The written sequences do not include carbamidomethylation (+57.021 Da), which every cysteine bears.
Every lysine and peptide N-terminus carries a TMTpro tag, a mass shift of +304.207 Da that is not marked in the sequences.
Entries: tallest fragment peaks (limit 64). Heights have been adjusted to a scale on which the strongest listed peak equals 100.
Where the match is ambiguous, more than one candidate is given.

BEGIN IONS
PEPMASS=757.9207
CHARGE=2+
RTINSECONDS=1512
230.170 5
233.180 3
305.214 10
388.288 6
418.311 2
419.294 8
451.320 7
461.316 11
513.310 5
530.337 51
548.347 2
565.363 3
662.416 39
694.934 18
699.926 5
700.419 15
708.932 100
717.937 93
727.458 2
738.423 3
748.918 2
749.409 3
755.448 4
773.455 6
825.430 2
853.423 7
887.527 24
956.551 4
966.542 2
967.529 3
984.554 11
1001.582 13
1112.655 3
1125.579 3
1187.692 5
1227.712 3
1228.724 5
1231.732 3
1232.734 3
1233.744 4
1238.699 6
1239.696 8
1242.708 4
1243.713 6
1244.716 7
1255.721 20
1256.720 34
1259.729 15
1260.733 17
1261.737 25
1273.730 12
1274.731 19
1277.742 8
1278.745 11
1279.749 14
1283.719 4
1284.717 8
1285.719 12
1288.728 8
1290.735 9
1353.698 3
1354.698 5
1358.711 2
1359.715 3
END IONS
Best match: RS(+79.97)PQPNK
P(correct): 99%
PTMs: phosphorylation on S2 | Formula: C50[13C]14H110N15[15N]4O20P | Error: +0.3 ppm | Organism: Homo sapiens | Peptide ends: one end was not made by the enzyme
Ion assignments:
  708.93 precursor-H3PO4^2
  530.34 b2-H3PO4
  662.42 y3
  887.53 y5
  461.32 b1
  305.21 cleaved tag
  451.32 y1
  853.42 b4
  773.46 y4-NH3
  755.45 b4-H3PO4
  956.55 y6-H3PO4
  749.41 precursor-NH3^2
  565.36 y2
  966.54 b6-H3PO4
  748.92 precursor-H2O^2
  825.43 a4

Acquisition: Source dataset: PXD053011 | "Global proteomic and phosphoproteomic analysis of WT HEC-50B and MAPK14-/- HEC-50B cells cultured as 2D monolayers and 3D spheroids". Species of origin: Homo sapiens. Sample details: strain: HEC-50B; material: cells; time: 12 days culture; extract: phosphopeptides (Fe-NTA enrichment); mixed conditions: wild type and MAPK14 knockout, 2D monolayer and 3D spheroid; fraction: 3. Protein digestion was performed with trypsin. MS/MS on Orbitrap Exploris 480, fragmentation by HCD.